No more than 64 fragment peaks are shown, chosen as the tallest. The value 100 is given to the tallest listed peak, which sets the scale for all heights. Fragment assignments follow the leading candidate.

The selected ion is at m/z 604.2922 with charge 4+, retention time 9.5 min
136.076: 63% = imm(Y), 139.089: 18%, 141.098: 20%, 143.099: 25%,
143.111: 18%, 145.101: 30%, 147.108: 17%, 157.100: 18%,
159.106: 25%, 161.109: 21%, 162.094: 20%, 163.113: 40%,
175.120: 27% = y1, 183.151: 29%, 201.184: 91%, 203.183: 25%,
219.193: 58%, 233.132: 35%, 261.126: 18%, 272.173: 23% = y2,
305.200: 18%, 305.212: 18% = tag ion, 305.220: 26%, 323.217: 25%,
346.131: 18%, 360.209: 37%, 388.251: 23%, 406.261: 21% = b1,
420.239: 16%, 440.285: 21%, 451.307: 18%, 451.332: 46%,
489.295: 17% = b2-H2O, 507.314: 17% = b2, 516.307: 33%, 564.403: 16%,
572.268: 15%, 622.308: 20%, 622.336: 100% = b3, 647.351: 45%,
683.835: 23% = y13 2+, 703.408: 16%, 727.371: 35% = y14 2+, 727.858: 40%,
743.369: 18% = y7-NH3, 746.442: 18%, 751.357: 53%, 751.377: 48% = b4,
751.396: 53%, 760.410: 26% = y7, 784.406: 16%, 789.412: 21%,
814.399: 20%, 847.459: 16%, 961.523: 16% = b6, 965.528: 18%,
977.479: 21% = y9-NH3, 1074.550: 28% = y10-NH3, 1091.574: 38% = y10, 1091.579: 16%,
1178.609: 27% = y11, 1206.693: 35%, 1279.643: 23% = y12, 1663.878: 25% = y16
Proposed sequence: [+304.2054]-TTDEPLSSTSPYASSTGRPR
Est. probability: 99%
Formula: C94[13C]7H164N29[15N]O38
Calculated mass: 2413.2028 Da
Bonds covered: 12 of 19
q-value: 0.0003
Observed mass: 2413.140 Da
Order taken from the database: P5-L6, P11-A13, S14-R18

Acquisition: organism=Arachis hypogaea. Sample conditions: run type: fraction series; material: shell; extract: high-pH reversed-phase peptide fraction; itraq channels: mixed treatment conditions. Digestion was done with trypsin. MS instrument: TripleTOF 5600.